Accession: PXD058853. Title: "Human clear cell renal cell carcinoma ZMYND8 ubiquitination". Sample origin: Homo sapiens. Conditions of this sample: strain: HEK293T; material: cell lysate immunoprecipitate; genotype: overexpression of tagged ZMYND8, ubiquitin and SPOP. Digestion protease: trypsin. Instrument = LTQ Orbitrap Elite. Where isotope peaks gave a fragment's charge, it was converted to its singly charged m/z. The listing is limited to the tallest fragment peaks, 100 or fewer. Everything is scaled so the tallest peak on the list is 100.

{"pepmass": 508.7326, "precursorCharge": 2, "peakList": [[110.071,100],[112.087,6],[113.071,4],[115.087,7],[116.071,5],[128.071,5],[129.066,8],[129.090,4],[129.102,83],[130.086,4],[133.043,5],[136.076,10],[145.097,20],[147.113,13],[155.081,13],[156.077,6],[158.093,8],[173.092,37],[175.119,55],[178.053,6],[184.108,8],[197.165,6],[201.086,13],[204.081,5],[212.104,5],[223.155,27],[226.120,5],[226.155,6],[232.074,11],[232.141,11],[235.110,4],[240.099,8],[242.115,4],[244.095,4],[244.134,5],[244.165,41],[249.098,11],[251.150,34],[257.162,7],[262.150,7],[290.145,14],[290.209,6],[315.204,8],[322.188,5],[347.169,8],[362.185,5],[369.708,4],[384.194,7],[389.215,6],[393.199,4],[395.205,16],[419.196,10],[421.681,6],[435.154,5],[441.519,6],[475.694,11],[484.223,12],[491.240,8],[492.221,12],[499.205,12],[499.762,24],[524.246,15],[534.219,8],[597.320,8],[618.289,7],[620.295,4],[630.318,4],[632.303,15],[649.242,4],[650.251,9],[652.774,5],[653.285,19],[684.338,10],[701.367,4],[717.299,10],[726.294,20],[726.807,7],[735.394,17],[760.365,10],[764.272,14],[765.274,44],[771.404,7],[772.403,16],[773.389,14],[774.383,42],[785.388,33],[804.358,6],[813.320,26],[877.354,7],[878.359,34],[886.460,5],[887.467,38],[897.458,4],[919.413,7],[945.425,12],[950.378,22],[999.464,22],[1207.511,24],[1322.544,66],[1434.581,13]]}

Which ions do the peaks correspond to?
y1 = 175.12; y2 = 290.15; y3 = 347.17; y4 = 484.22; y5 = 597.32; y6 = 684.34; y7 = 785.39; y7++ = 393.20; y8 = 945.43; b2 = 232.07; b8++ = 421.68; y1-NH3 = 158.09; y7-H2O++ = 384.19; a2 = 204.08; internal-SIHG = 395.21; imm(H) = 110.07; imm(R-NH3) = 112.09; imm(C(cam)) = 133.04

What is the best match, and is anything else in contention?
AC(cam)TSIHGDR
P(correct): 0.99

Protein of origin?
ATP-dependent RNA helicase DDX3X (DDX3X, O00571), residues 467 to 475; it is shared, with other genes numbering 1.

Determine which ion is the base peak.
The ion imm(H) accounts for m/z 110.071: the immonium ion of histidine.

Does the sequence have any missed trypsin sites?
None were missed.